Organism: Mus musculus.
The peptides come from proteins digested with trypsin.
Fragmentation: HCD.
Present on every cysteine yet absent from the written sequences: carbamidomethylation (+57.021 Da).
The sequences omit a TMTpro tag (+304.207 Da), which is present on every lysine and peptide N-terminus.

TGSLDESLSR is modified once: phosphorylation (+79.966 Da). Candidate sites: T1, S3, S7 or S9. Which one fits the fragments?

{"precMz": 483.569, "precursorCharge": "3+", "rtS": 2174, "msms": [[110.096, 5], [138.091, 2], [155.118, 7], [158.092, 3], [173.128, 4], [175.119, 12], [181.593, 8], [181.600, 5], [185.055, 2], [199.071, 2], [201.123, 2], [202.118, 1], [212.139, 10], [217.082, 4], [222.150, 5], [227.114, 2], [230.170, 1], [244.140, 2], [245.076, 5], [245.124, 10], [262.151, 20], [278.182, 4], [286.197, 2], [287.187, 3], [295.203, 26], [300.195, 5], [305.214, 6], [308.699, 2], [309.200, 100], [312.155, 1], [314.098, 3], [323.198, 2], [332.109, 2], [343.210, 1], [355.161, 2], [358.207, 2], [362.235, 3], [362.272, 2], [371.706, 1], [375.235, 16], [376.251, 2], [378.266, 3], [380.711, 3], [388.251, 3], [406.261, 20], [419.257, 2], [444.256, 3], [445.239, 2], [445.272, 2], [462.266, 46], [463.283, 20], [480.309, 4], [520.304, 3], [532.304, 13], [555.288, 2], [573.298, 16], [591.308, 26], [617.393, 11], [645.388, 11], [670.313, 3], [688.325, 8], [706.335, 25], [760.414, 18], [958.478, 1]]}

The fragment evidence, b1 at 406.261 and b2 at 463.283, agrees with S3 but not with T1. The fragment evidence, y4 at 462.266, y5 at 591.308 and y6 at 706.335, agrees with S3 but not with S7. A fit to y4 at 462.266, y5 at 591.308 and y6 at 706.335 is obtained with S3 and not with S9. It is on S3, making the peptide TGS[Phospho]LDESLSR.

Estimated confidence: very strong, 99%
What each peak is: 158.092 = y1-17; 173.128 = internal SL-28; 175.119 = y1; 199.071 = internal ES-18; 201.123 = internal SL; 217.082 = internal ES; 244.140 = y2-18; 245.076 = internal DE; 245.124 = y2-17; 262.151 = y2; 305.214 = whole tag; 314.098 = internal DES-18; 332.109 = internal DES; 358.207 = y3-17; 375.235 = y3; 378.266 = a1; 406.261 = b1; 444.256 = y4-18; 445.239 = y4-17; 445.272 = b2-18; 462.266 = y4; 463.283 = b2; 532.304 = b3-98; 573.298 = y5-18; 591.308 = y5; 645.388 = b4-98; 688.325 = y6-18; 706.335 = y6; 760.414 = b5-98